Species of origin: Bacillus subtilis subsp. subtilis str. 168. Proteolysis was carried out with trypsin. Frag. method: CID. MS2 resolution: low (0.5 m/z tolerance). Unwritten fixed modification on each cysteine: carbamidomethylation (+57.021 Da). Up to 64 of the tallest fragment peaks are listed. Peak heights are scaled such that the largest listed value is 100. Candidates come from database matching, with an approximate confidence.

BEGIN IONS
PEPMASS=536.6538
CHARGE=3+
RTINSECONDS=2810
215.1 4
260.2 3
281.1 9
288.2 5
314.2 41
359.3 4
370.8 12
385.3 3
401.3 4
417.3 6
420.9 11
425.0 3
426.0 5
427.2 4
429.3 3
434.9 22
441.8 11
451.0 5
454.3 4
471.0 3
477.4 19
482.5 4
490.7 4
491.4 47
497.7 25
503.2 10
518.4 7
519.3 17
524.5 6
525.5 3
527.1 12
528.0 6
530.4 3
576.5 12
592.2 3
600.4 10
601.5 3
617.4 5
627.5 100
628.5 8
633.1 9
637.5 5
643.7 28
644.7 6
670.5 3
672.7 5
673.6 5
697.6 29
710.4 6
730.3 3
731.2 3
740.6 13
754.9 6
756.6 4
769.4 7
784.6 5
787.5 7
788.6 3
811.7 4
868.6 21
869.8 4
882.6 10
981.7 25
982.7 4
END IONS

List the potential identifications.
#1 VDELGRVVIPIELR, very strong, 99%

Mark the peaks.
288.2	y2
417.3	y3
530.4	y4
627.5	y5
314.2	y5++
740.6	y6
370.8	y6++
576.5	y10++
633.1	y11++
697.6	y12++
215.1	b2
670.5	b6
769.4	b7
385.3	b7++
868.6	b8
434.9	b8++
981.7	b9
491.4	b9++
628.5	y5 13C
869.8	b8 13C
982.7	b9 13C

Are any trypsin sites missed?
1; cleavage was missed after R6.

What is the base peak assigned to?
At m/z 627.5 the ion is y5, which denotes the last 5 residues (PIELR), charge 1+.

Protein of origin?
Transition state regulatory protein AbrB (abrB, P08874), residues 12 to 25.

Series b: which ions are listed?
b2, b6, b7, b8 and b9.